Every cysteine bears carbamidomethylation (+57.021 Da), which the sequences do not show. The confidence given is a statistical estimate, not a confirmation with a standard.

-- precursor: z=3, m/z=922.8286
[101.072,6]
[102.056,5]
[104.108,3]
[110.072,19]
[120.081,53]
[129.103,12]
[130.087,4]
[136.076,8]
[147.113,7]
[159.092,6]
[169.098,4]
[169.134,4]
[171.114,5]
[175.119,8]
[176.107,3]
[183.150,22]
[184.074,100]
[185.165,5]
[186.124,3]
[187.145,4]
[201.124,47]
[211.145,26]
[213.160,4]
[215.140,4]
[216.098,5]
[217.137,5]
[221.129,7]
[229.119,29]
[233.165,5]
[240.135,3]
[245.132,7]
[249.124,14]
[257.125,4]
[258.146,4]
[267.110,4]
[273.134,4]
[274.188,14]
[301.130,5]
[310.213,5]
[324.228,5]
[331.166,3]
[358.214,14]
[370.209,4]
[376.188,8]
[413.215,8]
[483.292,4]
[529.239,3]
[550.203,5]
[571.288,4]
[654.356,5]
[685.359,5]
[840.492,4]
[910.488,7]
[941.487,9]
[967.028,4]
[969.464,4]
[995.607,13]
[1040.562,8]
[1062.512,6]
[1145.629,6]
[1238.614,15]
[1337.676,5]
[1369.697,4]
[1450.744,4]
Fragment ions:
m/z 101.07: Imm-Q
m/z 102.06: Imm-E
m/z 110.07: Imm-H
m/z 120.08: Imm-F
m/z 129.10: y1-H2O
m/z 130.09: y1-NH3
m/z 147.11: y1
m/z 201.12: a2
m/z 229.12: b2
m/z 257.13: internal GAQ
m/z 258.15: y2-H2O
m/z 310.21: internal LVP
m/z 358.21: internal PLF
m/z 370.21: internal LGAQ
m/z 376.19: b3
m/z 413.22: y3
m/z 571.29: y9++
m/z 654.36: y5
m/z 910.49: y16++
m/z 967.03: y17++
m/z 1040.56: y18++
m/z 1145.63: y20++
m/z 1238.61: y10
m/z 1337.68: y11
Peptide matches:
1. DIFTPLFLGAQLLVPSREDIQHEK | 99%
PTMs: none; Monoisotopic mass: 2765.4752 Da; Precursor mass error: -4.1 ppm; Backbone bonds with an ion: 12 of 23; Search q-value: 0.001; Species: Neurospora crassa; Observed mass: 2765.464 Da; Residues whose order the peaks leave open: D1-I2, P5-L6, G9-L13, S16-D19, I20-Q21, H22-E23

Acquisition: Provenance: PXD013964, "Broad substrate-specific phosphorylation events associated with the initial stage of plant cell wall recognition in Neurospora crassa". Organism: Neurospora crassa. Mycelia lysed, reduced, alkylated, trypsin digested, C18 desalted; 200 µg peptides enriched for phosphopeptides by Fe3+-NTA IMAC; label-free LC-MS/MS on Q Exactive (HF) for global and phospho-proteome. Conditions of this sample: strain: FGSC 2489; genotype: wild type; medium: Vogel's salts, pre-grown on 2% sucrose; treatment: D-xylose; dose: 2 mM; time: 2 minute. The peptides result from digestion with trypsin.